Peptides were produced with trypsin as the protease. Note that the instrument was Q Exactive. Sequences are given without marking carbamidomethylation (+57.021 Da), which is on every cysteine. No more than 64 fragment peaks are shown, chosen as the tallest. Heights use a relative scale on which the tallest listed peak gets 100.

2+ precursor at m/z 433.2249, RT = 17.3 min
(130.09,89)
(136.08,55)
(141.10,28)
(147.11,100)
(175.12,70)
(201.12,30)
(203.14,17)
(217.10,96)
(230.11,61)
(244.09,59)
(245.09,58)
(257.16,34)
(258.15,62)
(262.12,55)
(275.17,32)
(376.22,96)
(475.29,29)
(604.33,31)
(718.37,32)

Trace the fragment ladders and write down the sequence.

Precursor m/z = 433.2249, charge = 2+, neutral mass = 864.435 Da.

y ions: C-terminus first, starting mass water plus a proton (19.018):
y1 147.11: +128.09 = K
y2 275.17: +128.06 = Q
y3 376.22: +101.05 = T
y4 475.29: +99.07 = V
y5 604.33: +129.04 = E
y6 718.37: +114.04 = N
From the final y ion to the full peptide (MH+): 147.07 = F

Peptide match FNEVTQK; calc. mass 864.434 Da.

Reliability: secure, 99%
Labelled peaks: 147.11 y1+, 275.17 y2+, 376.22 y3+, 475.29 y4+, 604.33 y5+, 718.37 y6+, 262.12 b2+, 130.09 y1-NH3+, 257.16 y2-H2O+, 258.15 y2-NH3+, 245.09 b2-NH3+, 201.12 int. VT, 230.11 int. TQ, 244.09 int. NE